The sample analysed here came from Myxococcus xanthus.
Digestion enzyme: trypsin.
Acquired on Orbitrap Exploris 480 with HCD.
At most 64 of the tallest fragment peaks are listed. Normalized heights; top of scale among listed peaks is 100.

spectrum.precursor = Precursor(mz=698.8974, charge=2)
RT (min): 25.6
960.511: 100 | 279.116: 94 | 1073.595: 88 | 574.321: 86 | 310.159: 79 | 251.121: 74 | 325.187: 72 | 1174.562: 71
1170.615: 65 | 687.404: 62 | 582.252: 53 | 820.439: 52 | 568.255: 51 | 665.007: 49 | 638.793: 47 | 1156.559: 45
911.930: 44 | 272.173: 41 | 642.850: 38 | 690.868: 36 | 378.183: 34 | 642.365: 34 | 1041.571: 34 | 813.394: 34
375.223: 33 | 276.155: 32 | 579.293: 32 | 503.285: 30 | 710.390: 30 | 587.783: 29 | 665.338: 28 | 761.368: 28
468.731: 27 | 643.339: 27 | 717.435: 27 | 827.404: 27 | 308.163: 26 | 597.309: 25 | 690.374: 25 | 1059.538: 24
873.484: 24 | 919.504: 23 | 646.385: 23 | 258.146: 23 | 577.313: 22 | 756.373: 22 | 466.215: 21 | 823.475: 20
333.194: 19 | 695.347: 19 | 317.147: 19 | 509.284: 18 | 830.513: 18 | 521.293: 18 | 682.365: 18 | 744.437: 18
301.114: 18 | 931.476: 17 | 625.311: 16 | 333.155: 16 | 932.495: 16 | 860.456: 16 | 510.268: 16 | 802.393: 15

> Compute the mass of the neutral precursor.
First m/z − 1.00728, then × 2: 1395.780 Da.

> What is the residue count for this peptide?
Residues: 10.

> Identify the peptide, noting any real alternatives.
LLEK(+226.08)IAQVEK (90%)

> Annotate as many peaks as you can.
258.146: y2-H2O
276.155: y2
375.223: y3
503.285: y4
521.293: y7(2+)
574.321: y5
579.293: internal LEK(+226.08)-H2O
597.309: internal LEK(+226.08)
642.365: y9(2+)
687.404: y6
690.374: p-NH3(2+)
710.390: b4
823.475: b5
1041.571: y7
1170.615: y8

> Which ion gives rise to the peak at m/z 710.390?
The ion observed at m/z 710.390 is b4. It represents the first 4 residues (LLEK), charge 1+.

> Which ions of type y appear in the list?
y2, y3, y4, y5, y6, y7, y8 and y9.

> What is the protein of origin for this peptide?
Carboxylase (BHS09_18535, A0AAE6G0U8), residues 7 to 16; the same sequence is also encoded elsewhere (other genes: 1).

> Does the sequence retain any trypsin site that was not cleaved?
Zero.